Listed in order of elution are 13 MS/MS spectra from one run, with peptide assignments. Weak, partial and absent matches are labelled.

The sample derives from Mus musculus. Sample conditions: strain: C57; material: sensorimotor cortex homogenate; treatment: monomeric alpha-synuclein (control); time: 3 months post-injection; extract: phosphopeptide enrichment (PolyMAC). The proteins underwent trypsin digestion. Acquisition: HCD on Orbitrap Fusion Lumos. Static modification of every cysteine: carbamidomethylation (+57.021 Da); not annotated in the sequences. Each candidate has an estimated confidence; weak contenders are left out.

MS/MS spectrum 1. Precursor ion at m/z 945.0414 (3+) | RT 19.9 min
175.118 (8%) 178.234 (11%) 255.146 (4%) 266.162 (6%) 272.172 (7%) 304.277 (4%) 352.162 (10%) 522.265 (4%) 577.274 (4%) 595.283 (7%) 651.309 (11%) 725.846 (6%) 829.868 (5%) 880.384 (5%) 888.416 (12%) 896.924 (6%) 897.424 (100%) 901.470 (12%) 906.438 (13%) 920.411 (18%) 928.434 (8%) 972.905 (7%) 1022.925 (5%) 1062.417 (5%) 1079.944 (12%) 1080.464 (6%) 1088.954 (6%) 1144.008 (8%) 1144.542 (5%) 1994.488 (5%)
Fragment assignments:
y1 +R	175.118
y2 +P	272.172
y4 +SY	522.265
y5 +E	651.309
y8 +PGD	920.411
b3 +VDH	352.162
b5 +KD	595.283
y2-NH3	255.146
b5-H2O	577.274
First choice: VDHKDVGTEPRS(+79.97)DDDS(+79.97)PGDESYPR
Est. probability: 0.55
Runners-up: VDHKDVGT(+79.97)EPRSDDDS(+79.97)PGDESYPR [0.30]; VDHKDVGT(+79.97)EPRS(+79.97)DDDSPGDESYPR [0.05]
Protein's organism: Mus musculus
Observed mass: 2832.102 Da

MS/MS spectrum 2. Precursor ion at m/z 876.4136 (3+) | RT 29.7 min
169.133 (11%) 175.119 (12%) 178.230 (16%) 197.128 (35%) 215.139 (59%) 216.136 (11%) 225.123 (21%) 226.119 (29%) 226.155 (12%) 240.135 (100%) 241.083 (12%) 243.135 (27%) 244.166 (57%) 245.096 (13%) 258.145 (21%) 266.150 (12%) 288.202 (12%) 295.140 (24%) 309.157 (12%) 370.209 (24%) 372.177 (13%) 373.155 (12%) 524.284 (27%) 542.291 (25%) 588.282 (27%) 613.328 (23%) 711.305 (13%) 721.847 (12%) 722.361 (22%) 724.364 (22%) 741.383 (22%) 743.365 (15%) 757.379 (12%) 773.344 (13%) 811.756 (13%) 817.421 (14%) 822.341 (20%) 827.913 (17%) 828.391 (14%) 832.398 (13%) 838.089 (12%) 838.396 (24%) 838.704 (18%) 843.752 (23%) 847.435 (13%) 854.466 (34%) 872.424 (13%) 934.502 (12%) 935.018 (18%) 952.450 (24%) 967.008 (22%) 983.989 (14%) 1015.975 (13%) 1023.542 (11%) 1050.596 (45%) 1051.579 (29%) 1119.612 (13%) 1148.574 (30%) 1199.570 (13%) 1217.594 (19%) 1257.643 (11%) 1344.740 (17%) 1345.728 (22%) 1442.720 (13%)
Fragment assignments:
y2 +PK	244.166
y7	711.305
y9 +IQ	952.450
y11 +PV	1148.574
b2 +EL	243.135
b3 +E	372.177
b7	872.424
b14(2+)	838.396
y2-H2O	226.155
y4-H3PO4	370.209
y6-H3PO4	542.291
y7-H3PO4	613.328
y8-H3PO4	741.383
y8-NH3	822.341
y9-H3PO4	854.466
y11-H3PO4	1050.596
y12-H3PO4	1217.594
y14-H3PO4	1442.720
b2-H2O	225.123
a2	215.139
precursor-H3PO4(3+)	843.752
internal PV-CO	169.133
internal PV	197.128
internal SK	216.136
internal PQ	226.119
internal EK-H2O	240.135
internal PM(+15.99)	245.096
internal EK	258.145
internal PM(+15.99)Q	373.155
internal PM(+15.99)QSK	588.282
First choice: ELEKPM(+15.99)QSKPQS(+79.97)PVIQATAGS(+79.97)PK
Est. probability: 0.98
Matched intensity: 60%
Bonds covered: 7 of 22
Protein's organism: Mus musculus
Observed mass: 2626.219 Da
Order not shown by the fragments: E1-L2, K4-Q7, S8-S12, P13-V14, I15-Q16, A17-S21, P22-K23

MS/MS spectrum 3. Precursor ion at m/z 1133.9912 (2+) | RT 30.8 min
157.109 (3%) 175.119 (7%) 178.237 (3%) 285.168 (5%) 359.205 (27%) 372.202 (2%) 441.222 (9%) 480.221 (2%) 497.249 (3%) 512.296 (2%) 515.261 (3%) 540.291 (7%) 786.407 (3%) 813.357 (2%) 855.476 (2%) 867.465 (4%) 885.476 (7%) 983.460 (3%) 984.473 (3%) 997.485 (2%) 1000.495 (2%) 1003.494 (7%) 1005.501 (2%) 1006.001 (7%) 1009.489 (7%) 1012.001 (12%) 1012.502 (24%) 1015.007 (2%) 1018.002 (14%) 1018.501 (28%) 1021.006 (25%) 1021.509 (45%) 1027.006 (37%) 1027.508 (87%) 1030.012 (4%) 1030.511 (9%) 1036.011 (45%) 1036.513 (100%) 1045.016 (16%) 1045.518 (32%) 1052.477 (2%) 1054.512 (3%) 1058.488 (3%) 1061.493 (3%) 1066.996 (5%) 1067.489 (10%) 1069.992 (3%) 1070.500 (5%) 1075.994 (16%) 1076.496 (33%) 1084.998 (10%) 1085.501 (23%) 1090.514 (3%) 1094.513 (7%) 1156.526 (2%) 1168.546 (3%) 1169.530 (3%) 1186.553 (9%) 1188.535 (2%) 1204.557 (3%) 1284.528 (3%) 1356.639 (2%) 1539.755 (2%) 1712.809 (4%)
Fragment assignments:
y1 +R	175.119
y3 +PS	359.205
y7	813.357
y9 +VA	983.460
b2 +RQ	285.168
b3 +S	372.202
b11	1284.528
y1-H2O	157.109
y5-H3PO4	515.261
y8-H3PO4	786.407
y9-H3PO4	885.476
b4-H3PO4	441.222
b5-H3PO4	540.291
b11-H3PO4	1186.553
precursor-H3PO4(2+)	1084.998
precursor-H3PO4(2+) M+1	1085.501
First choice: RQSS(+79.97)VTSQSQDVASLSS(+79.97)PSR
Est. probability: 0.60
Runners-up: RQSS(+79.97)VTSQSQDVASLS(+79.97)SPSR [0.10]
Observed mass: 2265.968 Da

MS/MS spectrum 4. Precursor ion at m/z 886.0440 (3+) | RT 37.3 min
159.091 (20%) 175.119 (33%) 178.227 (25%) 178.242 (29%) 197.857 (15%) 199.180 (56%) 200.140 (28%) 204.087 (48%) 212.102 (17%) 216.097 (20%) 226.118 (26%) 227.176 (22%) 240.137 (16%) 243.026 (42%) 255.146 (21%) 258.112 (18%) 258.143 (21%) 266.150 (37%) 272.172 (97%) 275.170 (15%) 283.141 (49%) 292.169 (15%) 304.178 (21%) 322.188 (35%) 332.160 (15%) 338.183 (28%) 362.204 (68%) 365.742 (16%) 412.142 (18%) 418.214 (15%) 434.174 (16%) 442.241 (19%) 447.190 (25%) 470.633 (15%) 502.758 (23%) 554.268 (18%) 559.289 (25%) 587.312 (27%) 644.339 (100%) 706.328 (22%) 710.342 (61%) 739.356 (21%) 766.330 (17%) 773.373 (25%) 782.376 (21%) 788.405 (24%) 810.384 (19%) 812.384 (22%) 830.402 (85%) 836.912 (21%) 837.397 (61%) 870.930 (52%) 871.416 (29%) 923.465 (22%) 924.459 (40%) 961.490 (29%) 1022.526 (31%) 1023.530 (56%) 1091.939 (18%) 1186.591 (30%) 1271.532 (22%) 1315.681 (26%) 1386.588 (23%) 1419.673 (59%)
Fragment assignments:
y2 +QK	275.170
y3 +S	362.204
y5 +PQ	587.312
y6 +G	644.339
y7 +E	773.373
y8 +G	830.402
b2 +IL	227.176
y2-NH3	258.143
y8-H2O	812.384
y13-H3PO4	1271.532
y14-H3PO4	1386.588
a2	199.180
internal GGP	212.102
internal GPA	226.118
internal GPQ	283.141
internal PAY	332.160
internal PAYD	447.190
First choice: ILGGPAYDQQEDGAS(+79.97)DEGEGPQSQK
Est. probability: 0.90
Matched intensity: 31%
Bonds covered: 7 of 24
Protein's organism: Mus musculus
Observed mass: 2655.110 Da
Order not shown by the fragments: G3-E17, P21-Q22, Q24-K25

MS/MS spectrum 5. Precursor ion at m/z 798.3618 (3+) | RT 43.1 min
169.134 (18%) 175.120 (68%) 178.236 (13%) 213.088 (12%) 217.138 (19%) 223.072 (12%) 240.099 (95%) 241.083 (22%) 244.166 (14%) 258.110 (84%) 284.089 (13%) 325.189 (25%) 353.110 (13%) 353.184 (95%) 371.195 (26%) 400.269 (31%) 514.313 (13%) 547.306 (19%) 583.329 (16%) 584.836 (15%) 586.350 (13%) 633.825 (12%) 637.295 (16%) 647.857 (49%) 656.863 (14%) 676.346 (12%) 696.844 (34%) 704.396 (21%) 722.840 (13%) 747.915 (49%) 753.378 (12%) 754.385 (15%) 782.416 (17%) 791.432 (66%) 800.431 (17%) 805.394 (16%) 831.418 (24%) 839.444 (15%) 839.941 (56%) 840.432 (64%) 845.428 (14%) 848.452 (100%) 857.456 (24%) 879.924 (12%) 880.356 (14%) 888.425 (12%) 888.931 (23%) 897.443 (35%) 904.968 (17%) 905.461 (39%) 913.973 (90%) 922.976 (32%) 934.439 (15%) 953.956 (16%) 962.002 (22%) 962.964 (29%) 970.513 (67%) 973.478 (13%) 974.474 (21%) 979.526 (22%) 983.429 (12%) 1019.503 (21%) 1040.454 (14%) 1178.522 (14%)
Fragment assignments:
y1 +R	175.120
y3 +PK	400.269
y4 +N	514.313
y11(2+)	633.825
b2 +EQ	258.110
b3 +L	371.195
y5-H3PO4	583.329
y11-H3PO4(2+)	584.836
y13-H3PO4(2+)	696.844
y17-H3PO4(2+)	897.443
y18-H3PO4(2+)	962.964
b2-H2O	240.099
b2-NH3	241.083
b3-H2O	353.184
First choice: EQLMNSSLGS(+79.97)GTASLRS(+79.97)NPKR
Est. probability: 0.55
Runners-up: EQLMNSS(+79.97)LGSGTASLRS(+79.97)NPKR [0.10]; EQLMNS(+79.97)SLGSGTASLRS(+79.97)NPKR [0.10]; EQLMNSSLGS(+79.97)GT(+79.97)ASLRSNPKR [0.05]
Protein's organism: Mus musculus
Observed mass: 2392.064 Da

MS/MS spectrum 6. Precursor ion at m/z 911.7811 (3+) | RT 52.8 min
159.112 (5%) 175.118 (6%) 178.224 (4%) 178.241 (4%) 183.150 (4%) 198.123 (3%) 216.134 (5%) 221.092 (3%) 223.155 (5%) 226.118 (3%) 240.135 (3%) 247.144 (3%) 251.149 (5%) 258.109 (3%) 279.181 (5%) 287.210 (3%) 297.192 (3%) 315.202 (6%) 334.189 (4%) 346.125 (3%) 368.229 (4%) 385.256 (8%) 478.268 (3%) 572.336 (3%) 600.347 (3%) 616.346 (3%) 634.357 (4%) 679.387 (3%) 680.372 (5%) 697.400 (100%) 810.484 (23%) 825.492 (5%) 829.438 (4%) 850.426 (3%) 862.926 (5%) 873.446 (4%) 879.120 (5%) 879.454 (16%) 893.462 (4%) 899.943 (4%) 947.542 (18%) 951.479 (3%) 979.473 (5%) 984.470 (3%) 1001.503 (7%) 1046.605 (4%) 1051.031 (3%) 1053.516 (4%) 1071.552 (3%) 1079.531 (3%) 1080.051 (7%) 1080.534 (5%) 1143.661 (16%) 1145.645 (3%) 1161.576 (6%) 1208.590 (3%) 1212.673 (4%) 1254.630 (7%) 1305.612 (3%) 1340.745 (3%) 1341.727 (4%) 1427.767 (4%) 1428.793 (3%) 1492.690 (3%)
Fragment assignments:
y1 +R	175.118
y3 +PI	385.256
y5 +SQ	600.347
y6 +P	697.400
y7 +I	810.484
y8 +H	947.542
y9 +V	1046.605
y10 +P	1143.661
y10(2+)	572.336
b2 +KS	216.134
b3 +V	315.202
b4 +Y	478.268
b6 +GV	634.357
b8 +TD	850.426
b9 +E	979.473
b11 +TQ	1208.590
y3-NH3	368.229
y6-H2O	679.387
y6-NH3	680.372
y11-H3PO4	1212.673
y12-H3PO4	1340.745
y13-H3PO4	1427.767
y16-H3PO4(2+)	893.462
y18-H3PO4(2+)	1001.503
y19-H3PO4(2+)	1051.031
b2-H2O	198.123
b3-H2O	297.192
b6-H2O	616.346
b14-H3PO4	1492.690
a3	287.210
a9	951.479
precursor-H3PO4(3+)	879.120
internal YG	221.092
internal HI-CO	223.155
internal QP	226.118
internal HI	251.149
internal PVH	334.189
internal TDE	346.125
First choice: KSVYGVTDETQSQS(+79.97)PVHIPSQPIR
Est. probability: 0.85
Runners-up: KSVYGVTDETQS(+79.97)QSPVHIPSQPIR [0.15]
Matched intensity: 71%
Bonds covered: 15 of 23
Protein's organism: Mus musculus
Observed mass: 2732.321 Da
Order not shown by the fragments: K1-S2, G5-V6, T7-D8, T10-Q11, S12-S14, S20-Q21, P22-I23

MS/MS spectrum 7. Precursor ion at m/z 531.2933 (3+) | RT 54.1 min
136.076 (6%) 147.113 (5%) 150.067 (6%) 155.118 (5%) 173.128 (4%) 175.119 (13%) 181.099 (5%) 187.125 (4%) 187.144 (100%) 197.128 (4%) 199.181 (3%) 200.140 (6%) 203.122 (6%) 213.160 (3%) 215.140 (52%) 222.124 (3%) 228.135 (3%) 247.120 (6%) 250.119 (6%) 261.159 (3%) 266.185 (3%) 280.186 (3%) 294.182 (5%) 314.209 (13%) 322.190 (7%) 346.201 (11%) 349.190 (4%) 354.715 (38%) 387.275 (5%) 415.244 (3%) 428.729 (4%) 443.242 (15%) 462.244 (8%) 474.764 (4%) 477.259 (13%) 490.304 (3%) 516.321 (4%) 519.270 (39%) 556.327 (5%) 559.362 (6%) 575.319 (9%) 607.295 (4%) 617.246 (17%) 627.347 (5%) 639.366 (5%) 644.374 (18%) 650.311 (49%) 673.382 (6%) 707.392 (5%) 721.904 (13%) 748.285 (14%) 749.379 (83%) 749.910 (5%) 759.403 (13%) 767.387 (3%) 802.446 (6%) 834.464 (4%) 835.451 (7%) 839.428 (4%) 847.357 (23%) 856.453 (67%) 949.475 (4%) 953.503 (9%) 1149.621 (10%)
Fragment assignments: nothing assigned
First choice: no peptide assigned
Observed mass: 1590.858 Da

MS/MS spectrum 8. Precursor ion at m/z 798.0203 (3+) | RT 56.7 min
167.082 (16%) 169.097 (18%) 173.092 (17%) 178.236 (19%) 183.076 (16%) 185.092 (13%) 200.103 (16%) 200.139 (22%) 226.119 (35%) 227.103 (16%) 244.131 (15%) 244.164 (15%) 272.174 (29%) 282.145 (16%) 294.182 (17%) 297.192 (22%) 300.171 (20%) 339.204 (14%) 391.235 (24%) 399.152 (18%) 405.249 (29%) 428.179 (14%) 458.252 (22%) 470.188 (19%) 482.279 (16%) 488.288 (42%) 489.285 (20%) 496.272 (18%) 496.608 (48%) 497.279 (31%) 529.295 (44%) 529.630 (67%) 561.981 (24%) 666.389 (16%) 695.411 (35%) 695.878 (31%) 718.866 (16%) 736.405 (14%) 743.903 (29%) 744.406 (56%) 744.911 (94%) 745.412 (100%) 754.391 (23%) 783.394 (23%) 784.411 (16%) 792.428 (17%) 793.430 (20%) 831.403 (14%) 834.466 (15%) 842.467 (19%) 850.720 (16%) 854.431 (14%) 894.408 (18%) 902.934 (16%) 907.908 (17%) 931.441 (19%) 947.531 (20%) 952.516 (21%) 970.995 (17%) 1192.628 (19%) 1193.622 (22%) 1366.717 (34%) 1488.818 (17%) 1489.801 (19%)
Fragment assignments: nothing assigned
First choice: no peptide assigned
Observed mass: 2391.039 Da

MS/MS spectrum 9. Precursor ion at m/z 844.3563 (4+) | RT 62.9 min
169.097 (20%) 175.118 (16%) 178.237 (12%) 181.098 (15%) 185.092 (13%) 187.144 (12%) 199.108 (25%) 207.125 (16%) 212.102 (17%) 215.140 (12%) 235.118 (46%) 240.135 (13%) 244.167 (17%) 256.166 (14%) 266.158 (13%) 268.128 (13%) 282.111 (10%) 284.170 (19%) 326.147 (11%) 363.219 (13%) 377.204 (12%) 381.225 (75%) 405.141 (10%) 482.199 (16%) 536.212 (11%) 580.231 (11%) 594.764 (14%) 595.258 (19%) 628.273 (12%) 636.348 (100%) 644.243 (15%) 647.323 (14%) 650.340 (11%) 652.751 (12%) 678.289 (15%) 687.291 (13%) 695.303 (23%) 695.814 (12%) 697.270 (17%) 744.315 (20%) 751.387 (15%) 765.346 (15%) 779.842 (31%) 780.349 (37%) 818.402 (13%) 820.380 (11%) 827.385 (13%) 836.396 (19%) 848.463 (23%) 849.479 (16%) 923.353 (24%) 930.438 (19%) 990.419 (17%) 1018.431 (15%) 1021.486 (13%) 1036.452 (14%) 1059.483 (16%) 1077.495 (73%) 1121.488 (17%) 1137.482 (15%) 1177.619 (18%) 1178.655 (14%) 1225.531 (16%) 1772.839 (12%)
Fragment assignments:
y2 +HK	284.170
y3 +P	381.225
y6 +PSA	636.348
y7 +D	751.387
y10 +PND	1077.495
y14(2+)	744.315
y15(2+) +A	779.842
y16(2+) +I	836.396
y17 +T	1772.839
y18(2+) +S	930.438
y10-H2O	1059.483
y16-H2O(2+)	827.385
y20-H3PO4(2+)	1021.486
b2-H3PO4	181.098
b3-H3PO4	268.128
b6-H3PO4	647.323
b9-H3PO4	990.419
b10-H3PO4	1137.482
b11-H3PO4(2+)	652.751
internal AP	169.097
internal PS	185.092
internal TI-CO	187.144
internal HP-CO	207.125
internal PN	212.102
internal TI	215.140
internal HP	235.118
y15(2+) M+1	780.349
First choice: T(+79.97)PSELHNDNFS(+79.97)LSTIAEGSHPNDDPSAPHK
Est. probability: 0.55
Runners-up: TPS(+79.97)ELHNDNFS(+79.97)LSTIAEGSHPNDDPSAPHK [0.35]
Protein's organism: Mus musculus
Observed mass: 3373.396 Da

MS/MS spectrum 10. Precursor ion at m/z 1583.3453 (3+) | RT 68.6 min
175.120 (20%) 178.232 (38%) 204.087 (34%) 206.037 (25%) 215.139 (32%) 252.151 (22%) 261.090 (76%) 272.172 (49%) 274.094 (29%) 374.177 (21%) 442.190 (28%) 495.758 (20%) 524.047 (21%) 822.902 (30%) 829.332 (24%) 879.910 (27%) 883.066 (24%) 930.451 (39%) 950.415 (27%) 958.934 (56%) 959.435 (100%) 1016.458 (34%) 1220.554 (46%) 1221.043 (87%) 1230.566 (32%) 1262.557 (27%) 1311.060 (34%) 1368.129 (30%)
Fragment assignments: nothing assigned
First choice: no confident match
Observed mass: 4747.014 Da

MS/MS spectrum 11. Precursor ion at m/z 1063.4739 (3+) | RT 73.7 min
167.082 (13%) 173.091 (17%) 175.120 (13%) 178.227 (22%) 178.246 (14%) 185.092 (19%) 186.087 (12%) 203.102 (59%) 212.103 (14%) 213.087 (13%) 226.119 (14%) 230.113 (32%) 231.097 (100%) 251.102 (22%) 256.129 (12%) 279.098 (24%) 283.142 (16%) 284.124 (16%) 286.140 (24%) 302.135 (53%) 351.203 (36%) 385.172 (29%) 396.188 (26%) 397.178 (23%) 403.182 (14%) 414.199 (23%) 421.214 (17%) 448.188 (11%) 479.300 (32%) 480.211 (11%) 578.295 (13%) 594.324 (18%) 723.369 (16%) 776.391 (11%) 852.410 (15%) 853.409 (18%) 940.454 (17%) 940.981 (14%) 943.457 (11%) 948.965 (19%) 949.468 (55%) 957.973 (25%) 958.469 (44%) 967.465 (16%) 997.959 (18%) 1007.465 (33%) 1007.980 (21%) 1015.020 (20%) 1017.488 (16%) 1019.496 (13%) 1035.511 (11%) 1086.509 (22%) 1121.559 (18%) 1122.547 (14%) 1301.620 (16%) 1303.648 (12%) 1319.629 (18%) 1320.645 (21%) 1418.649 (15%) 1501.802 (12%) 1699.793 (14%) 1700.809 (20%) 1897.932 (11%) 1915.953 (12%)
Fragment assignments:
y3 +GFK	351.203
y4 +K	479.300
y5 +D	594.324
y6 +E	723.369
y7 +E	852.410
b2 +TE	231.097
b3 +A	302.135
b4 +T	403.182
y10-H3PO4	1121.559
b2-H2O	213.087
b3-H2O	284.124
b4-H2O	385.172
a2	203.102
internal AGT-H2O	212.103
internal AGT	230.113
internal PSA	256.129
internal GLD	286.140
internal QGLD	414.199
First choice: TEATQGLDYVPSAGTIS(+79.97)PTSS(+79.97)LEEDKGFK
Est. probability: 0.30
Runners-up: TEATQGLDYVPSAGTIS(+79.97)PTS(+79.97)SLEEDKGFK [0.30]; TEATQGLDYVPSAGTIS(+79.97)PT(+79.97)SSLEEDKGFK [0.05]
Observed mass: 3187.400 Da

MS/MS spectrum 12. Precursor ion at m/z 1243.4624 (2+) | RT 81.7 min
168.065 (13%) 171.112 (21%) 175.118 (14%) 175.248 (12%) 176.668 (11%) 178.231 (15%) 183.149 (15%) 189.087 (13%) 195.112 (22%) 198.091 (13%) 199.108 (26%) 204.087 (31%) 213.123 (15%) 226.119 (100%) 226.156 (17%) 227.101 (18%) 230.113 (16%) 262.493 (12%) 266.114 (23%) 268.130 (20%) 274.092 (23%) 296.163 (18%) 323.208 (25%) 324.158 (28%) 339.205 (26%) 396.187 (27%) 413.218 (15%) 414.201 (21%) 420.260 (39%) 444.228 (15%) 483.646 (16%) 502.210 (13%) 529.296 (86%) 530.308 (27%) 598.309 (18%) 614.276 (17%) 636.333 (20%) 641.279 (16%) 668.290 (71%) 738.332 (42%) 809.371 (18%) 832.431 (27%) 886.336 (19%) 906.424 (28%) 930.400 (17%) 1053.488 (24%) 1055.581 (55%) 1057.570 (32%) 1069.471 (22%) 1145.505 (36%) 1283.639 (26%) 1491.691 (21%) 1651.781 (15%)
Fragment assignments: nothing assigned
First choice: no peptide assigned
Observed mass: 2484.910 Da

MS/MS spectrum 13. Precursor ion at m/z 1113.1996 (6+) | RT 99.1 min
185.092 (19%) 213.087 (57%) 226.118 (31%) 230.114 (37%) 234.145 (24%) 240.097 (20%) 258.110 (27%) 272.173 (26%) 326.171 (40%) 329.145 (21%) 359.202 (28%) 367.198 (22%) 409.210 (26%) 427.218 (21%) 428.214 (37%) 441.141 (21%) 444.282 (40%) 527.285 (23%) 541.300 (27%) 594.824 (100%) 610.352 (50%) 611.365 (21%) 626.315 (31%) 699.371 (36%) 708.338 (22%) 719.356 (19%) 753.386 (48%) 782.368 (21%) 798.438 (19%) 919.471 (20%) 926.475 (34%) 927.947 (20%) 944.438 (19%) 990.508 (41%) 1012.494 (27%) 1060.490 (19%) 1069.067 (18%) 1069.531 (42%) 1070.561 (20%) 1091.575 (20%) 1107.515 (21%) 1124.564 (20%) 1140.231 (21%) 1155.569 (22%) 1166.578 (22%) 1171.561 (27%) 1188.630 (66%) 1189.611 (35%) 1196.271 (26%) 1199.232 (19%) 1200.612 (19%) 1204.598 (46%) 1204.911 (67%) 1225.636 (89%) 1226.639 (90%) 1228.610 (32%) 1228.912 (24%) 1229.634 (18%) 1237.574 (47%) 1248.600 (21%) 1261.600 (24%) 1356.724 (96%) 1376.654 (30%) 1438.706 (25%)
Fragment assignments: nothing assigned
First choice: no confident match
Observed mass: 6673.154 Da